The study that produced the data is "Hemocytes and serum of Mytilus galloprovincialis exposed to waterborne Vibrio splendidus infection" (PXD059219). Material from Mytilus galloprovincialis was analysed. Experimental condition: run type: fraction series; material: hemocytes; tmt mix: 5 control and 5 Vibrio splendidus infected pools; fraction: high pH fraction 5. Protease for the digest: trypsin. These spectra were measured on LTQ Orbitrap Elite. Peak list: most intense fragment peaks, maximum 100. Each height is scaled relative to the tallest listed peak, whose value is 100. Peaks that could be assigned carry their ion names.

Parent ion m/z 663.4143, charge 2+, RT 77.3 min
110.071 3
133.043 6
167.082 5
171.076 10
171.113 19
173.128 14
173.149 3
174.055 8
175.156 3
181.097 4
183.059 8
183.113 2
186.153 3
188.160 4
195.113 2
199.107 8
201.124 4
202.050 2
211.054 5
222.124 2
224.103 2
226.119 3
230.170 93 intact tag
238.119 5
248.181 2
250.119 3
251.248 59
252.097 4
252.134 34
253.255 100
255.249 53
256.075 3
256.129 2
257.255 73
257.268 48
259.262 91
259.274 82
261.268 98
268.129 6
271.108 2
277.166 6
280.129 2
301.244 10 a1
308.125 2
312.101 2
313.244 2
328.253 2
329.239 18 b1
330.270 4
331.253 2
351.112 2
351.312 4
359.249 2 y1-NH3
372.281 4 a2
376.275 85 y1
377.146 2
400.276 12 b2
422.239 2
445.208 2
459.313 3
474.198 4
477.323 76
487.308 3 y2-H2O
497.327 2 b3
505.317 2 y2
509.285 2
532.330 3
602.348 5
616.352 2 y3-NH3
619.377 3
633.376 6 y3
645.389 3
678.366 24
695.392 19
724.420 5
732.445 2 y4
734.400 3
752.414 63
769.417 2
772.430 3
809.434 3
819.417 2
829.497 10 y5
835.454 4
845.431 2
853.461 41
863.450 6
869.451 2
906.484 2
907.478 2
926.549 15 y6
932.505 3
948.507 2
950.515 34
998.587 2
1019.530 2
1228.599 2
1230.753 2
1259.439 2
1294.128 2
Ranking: {"(tmt)-VAPPVQEK(tmt)": "90%"}
Elemental formula: C55[13C]8H106N12[15N]2O16; Calculated mass: 1324.8120 Da; Matched intensity: 19%; Bond coverage: 7 of 7; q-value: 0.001; Measured neutral mass: 1324.814 Da; Stretches of unproven order: none